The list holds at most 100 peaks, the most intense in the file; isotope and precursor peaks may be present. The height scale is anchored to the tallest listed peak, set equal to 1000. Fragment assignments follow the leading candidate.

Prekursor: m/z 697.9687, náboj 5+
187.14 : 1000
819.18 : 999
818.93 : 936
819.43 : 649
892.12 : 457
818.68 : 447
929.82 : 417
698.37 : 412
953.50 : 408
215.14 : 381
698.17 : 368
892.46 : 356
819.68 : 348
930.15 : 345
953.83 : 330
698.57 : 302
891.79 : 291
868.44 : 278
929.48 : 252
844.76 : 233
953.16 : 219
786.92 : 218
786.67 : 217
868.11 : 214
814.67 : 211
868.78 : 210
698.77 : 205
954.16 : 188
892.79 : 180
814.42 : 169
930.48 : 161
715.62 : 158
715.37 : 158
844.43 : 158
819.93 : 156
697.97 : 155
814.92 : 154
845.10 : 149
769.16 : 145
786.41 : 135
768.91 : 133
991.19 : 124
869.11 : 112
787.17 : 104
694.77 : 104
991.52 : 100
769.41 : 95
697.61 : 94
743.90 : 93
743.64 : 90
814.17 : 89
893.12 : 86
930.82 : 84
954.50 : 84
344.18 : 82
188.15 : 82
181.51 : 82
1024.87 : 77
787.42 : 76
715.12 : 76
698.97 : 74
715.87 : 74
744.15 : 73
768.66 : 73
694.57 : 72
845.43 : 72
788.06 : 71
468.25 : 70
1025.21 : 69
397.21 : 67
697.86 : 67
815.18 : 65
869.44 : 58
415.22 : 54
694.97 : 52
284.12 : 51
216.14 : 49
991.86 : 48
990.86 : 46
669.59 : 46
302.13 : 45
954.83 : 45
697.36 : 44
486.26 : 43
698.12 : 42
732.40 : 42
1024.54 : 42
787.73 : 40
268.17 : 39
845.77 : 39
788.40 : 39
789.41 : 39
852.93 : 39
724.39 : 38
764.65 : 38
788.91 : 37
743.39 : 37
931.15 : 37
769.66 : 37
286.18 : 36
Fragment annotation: 187.14 is a2+, 188.15 is a2+ M+1, 215.14 is b2+, 216.14 is b2+ M+1, 268.17 is int(ATL-H2O), 284.12 is int(EAT-H2O), 286.18 is int(ATL), 302.13 is int(EAT), 344.18 is b3+, 397.21 is b4-H2O+, 415.22 is b4+, 694.57 is precursor-NH3^5, 694.77 is precursor-NH3^5 M+1, 694.97 is precursor-NH3^5 M+2, 697.97 is precursor^5, 698.17 is precursor^5 M+1, 698.37 is precursor^5 M+2, 698.57 is precursor^5 M+3, 715.37 is y8-NH3+, 724.39 is y14++, 732.40 is y8+, 787.73 is y22+++, 788.06 is y22+++ M+1, 788.40 is y22+++ M+2, 844.43 is y24+++, 844.76 is y24+++ M+1, 845.10 is y24+++ M+2, 845.43 is y24+++ M+3, 868.11 is y25+++, 868.44 is y25+++ M+1, 868.78 is y25+++ M+2, 869.11 is y25+++ M+3, 891.79 is y26+++, 892.12 is y26+++ M+1, 892.46 is y26+++ M+2, 892.79 is y26+++ M+3, 929.48 is y27+++, 929.82 is y27+++ M+1, 930.15 is y27+++ M+2, 930.48 is y27+++ M+3, 953.16 is y28+++, 953.50 is y28+++ M+1, 953.83 is y28+++ M+2, 954.16 is y28+++ M+3, 990.86 is y29+++, 991.19 is y29+++ M+1, 991.52 is y29+++ M+2, 991.86 is y29+++ M+3, 1024.54 is y30+++, 1024.87 is y30+++ M+1, 1025.21 is y30+++ M+2
Peptide candidates:
- TIEATLALAAGLHTAGRFDEARPLYDAATAAATR	strong, 90%
PTMs: none
Formula: C152H245N45O49
Calculated monoisotopic mass: 3484.8063 Da
Precursor mass error: +0.2 ppm
Intensity explained: 56%
Bond coverage: 12 of 33
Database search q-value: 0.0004
Observed mass: 3484.807 Da

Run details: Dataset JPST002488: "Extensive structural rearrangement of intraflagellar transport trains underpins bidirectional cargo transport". The specimen is from Chlamydomonas reinhardtii. The study determines the structure of retrograde intraflagellar transport trains in Chlamydomonas cilia using cryo-electron tomography and in situ cross-linking mass spectrometry. Cilia from a temperature-sensitive dynein-2 mutant, shifted to the restrictive temperature to enrich retrograde trains, were cross-linked with DSSO during deciliation. Size-exclusion fractions of the digest were analysed by LC-MS in two independent preparations. Sample conditions: strain: CC-4422 (dhc1b-3, mt+); genotype: dhc1b-3 temperature-sensitive dynein-2 heavy chain mutant; material: cilia; treatment: 34 °C for 10 hours, in situ DSSO cross-linking; medium: Tris-acetate-phosphate (TAP); extract: DSSO cross-linked peptides, size exclusion chromatography fraction; fraction: SEC A4. Enzyme: trypsin. The measurements were made on Orbitrap Eclipse.